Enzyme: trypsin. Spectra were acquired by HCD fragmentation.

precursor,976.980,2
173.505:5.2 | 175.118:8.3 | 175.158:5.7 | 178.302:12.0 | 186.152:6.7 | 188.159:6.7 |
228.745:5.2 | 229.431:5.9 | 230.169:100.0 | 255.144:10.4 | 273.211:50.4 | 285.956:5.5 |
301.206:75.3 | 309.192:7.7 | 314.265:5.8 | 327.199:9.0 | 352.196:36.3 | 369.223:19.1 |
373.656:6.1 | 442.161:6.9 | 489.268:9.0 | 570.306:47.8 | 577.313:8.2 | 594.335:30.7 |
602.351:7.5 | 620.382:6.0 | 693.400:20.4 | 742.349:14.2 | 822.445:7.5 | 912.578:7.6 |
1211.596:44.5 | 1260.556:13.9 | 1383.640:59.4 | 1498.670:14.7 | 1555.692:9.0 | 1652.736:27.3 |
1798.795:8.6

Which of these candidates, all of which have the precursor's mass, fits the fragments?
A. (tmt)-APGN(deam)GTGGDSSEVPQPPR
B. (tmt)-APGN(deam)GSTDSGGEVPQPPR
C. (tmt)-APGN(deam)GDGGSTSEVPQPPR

The peptide is (tmt)-APGN(deam)GDGGSTSEVPQPPR (C). b and y ions that find a matching peak: 12 for A, 12 for B and 14 for C.

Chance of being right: 99%
Peak annotations:
whole tag: 230.169
b1+: 301.206
y14+: 1383.640
a1+: 273.211
b4+: 570.306
y12+: 1211.596
y3-NH3+: 352.196
y5+: 594.335
y17+: 1652.736
y6+: 693.400
y3+: 369.223
y15+: 1498.670
b6+: 742.349
b12+: 1260.556
y2-NH3+: 255.144
y16+: 1555.692
y1+: 175.118
y5-NH3+: 577.313
y7+: 822.445